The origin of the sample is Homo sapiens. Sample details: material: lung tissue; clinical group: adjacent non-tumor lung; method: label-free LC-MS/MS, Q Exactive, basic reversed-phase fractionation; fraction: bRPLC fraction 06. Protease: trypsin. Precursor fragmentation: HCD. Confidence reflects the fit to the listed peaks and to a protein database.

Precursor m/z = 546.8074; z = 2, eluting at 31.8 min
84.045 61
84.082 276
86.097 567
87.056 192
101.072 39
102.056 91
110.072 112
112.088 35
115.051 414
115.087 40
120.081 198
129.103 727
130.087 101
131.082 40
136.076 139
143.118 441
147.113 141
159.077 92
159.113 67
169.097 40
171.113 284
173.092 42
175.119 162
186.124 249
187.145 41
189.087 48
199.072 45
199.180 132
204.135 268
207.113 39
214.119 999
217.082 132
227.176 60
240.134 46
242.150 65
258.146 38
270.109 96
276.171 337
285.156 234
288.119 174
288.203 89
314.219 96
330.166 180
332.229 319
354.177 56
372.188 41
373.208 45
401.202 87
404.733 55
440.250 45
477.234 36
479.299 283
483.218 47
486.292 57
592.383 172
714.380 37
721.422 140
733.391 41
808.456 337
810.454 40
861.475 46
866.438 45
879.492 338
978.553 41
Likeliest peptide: [Carbamyl]-AVASEIFKGK, probability 99%
Modified residues: carbamylation on the N-terminus
Chemical formula: C49H81N13O15
Calculated monoisotopic mass: 1091.5975 Da
Explained intensity: 86%
Bonds covered: 9 of 9
Protein: Unconventional myosin-Ic (MYO1C, O00159)
Protein positions: 875-884
Order not fixed by the main ion series: none
Peak annotations: 84.045 = Imm-E-H2O, 84.082 = Imm-K-NH3, 86.097 = Imm-L/I, 87.056 = a1+, 102.056 = Imm-E, 115.051 = b1+, 120.081 = Imm-F, 129.103 = y1-H2O+, 130.087 = y1-NH3+, 131.082 = int AS-CO, 143.118 = int VA-CO, 147.113 = y1+, 159.077 = int AS, 171.113 = int VA, 186.124 = a2+, 189.087 = int SE-CO, 199.072 = int SE-H2O, 204.135 = y2+, 214.119 = b2+, 217.082 = int SE, 240.134 = int VAS-H2O, 258.146 = int VAS, 270.109 = int ASE-H2O, 276.171 = int FK, 285.156 = b3+, 288.119 = int ASE, 314.219 = y3-H2O+, 330.166 = int SEI, 332.229 = y3+, 354.177 = b4-H2O+, 372.188 = b4+, 401.202 = int ASEI, 404.733 = y7++, 440.250 = y8++, 477.234 = int SEIF, 479.299 = y4+, 483.218 = b5-H2O+, 592.383 = y5+, 721.422 = y6+, 808.456 = y7+, 861.475 = y8-H2O+, 879.492 = y8+, 978.553 = y9+